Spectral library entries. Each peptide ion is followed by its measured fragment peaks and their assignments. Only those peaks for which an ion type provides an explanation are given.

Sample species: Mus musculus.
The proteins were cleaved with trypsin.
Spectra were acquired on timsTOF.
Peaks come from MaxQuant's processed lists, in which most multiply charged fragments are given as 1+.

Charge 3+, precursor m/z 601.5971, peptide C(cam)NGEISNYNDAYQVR
133.043	8	a1
136.076	100	Imm-Y
175.119	24	y1
274.187	11	y2
275.080	7	b2
300.155	15	GEI internal
387.187	40	GEIS internal
402.245	16	y3
444.115	7	b4-NH3
461.145	24	b4
565.310	43	y4
574.229	6	b5
636.345	41	y5
751.375	30	y6
865.416	27	y7
How sure: 99%

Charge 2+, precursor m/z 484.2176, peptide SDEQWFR
84.045	60	Imm-E-H2O
88.040	8	Imm-D
101.072	39	Imm-Q
102.056	57	Imm-E
120.081	74	Imm-F
158.092	5	y1-NH3
159.092	39	Imm-W
175.071	65	a2
175.119	100	y1
203.066	84	b2
305.161	10	y2-NH3
314.098	4	b3-H2O
322.187	68	y2
508.267	93	y3
618.311	8	y4-H2O
619.298	15	y4-NH3
636.321	73	y4
747.358	5	y5-H2O
765.367	64	y5
880.397	7	y6
How sure: 99%

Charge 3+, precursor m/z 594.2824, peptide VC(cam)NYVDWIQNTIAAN
133.061	100	y1
136.076	28	Imm-Y
143.082	6	AA internal
159.092	45	Imm-W
185.129	6	IA internal
187.072	21	y2-NH3
187.144	10	TI-CO internal
198.088	9	NT-H2O internal
204.098	24	y2
215.139	7	TI internal
216.098	11	NT internal
232.112	5	a2
242.150	8	IQ internal
243.109	11	QN internal
260.106	28	b2
275.081	8	C(cam)N internal
275.134	6	y3
278.113	6	NY internal
302.113	9	DW internal
311.172	5	NTI-H2O internal
326.145	15	QNT-H2O internal
329.182	5	NTI internal
344.157	12	QNT internal
374.150	15	b3
377.183	6	NYV internal
438.145	14	C(cam)NY internal
457.240	7	IQNT internal
509.220	12	a4
537.212	31	b4
608.286	5	a5
636.282	9	b5
751.306	13	b6
920.366	7	b7-NH3
937.388	15	b7
How sure: 99%

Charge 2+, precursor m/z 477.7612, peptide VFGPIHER
70.066	45	Imm-P
72.082	94	Imm-V
84.045	18	Imm-E-H2O
86.097	100	Imm-L/I
102.056	10	Imm-E
110.072	24	Imm-H
112.087	3	Imm-R-NH3
120.081	47	Imm-F
127.087	5	GP-CO internal
155.082	5	GP internal
175.119	22	y1
219.150	26	a2
247.144	4	b2
251.150	4	IH internal
326.183	11	b6^2
428.224	5	y7^2
441.221	8	y3
554.303	4	y4
651.356	5	b6
708.378	52	y6
855.440	5	y7
How sure: 99%